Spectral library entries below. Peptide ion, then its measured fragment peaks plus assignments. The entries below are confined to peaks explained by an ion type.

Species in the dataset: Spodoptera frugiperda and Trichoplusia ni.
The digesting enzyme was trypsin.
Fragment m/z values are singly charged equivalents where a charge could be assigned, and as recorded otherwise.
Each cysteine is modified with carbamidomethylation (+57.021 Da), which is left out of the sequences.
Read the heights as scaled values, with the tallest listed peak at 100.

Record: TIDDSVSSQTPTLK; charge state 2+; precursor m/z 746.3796
147.1131 | 2.1 [y1]
187.1443 | 100.0 [a2]
215.1394 | 20.4 [b2]
231.0605 | 3.7 [DD internal]
260.1970 | 4.3 [y2]
300.0828 | 4.8 [DDS-H2O internal]
318.0944 | 4.5 [DDS internal]
330.1660 | 7.6 [b3]
361.2445 | 2.1 [y3]
404.1807 | 2.2 [SSQT internal]
440.2897 | 5.4 [y4-H2O]
445.1953 | 3.9 [b4]
458.2977 | 53.5 [y4]
514.2168 | 4.0 [b5-H2O]
532.2276 | 4.3 [b5]
559.3449 | 14.4 [y5]
670.3748 | 1.7 [y6-NH3]
687.4033 | 4.0 [y6]
774.4406 | 15.9 [y7]
843.4576 | 3.9 [y8-H2O]
861.4694 | 66.2 [y8]
960.5443 | 20.2 [y9]
1047.5680 | 21.2 [y10]
1162.6025 | 12.6 [y11]
1259.6138 | 13.1 [y12-H2O]
1277.6232 | 84.8 [y12]
Estimated probability: 0.99

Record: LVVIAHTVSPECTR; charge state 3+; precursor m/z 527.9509
175.1193 | 12.2 [y1]
185.1651 | 91.8 [a2]
213.1590 | 59.6 [b2]
534.7529 | 11.4 [y9-H2O(2+)]
543.7556 | 34.9 [y9(2+)]
662.2957 | 12.8 [y5]
676.3483 | 14.6 [y12-H2O(2+)]
749.3278 | 34.4 [y6]
848.3929 | 35.6 [y7]
949.4409 | 100.0 [y8]
1157.5305 | 9.9 [y10]
1369.6879 | 87.1 [y12]
Estimated probability: 0.99

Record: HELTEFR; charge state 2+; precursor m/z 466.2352
120.0812 | 2.2 [F immonium]
158.0925 | 4.2 [y1-NH3]
175.1191 | 10.5 [y1]
197.1287 | 1.1 [LT-H2O internal]
215.1389 | 1.4 [LT internal]
231.0972 | 1.2 [TE internal]
239.1142 | 23.0 [a2]
249.0982 | 9.3 [b2-H2O]
267.1091 | 36.5 [b2]
305.1606 | 7.5 [y2-NH3]
322.1876 | 33.5 [y2]
362.1827 | 10.7 [b3-H2O]
380.1919 | 3.2 [b3]
451.2300 | 2.9 [y3]
463.2299 | 2.5 [b4-H2O]
481.2431 | 1.2 [b4]
535.2549 | 2.1 [y4-NH3]
552.2785 | 17.3 [y4]
592.2671 | 2.6 [b5-H2O]
610.2839 | 5.1 [b5]
647.3508 | 1.8 [y5-H2O]
648.3420 | 2.8 [y5-NH3]
665.3624 | 80.2 [y5]
776.3920 | 10.3 [y6-H2O]
794.4053 | 100.0 [y6]
931.4642 | 50.3 [precursor]
Estimated probability: 0.99

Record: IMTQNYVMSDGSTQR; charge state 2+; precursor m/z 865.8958
217.1380 | 25.6 [a2]
245.1339 | 15.4 [b2]
548.2819 | 53.2 [y5]
750.3375 | 56.2 [y7]
881.3755 | 100.0 [y8]
980.4443 | 88.2 [y9]
1143.5018 | 60.4 [y10]
1257.5399 | 70.6 [y11]
Estimated probability: 0.99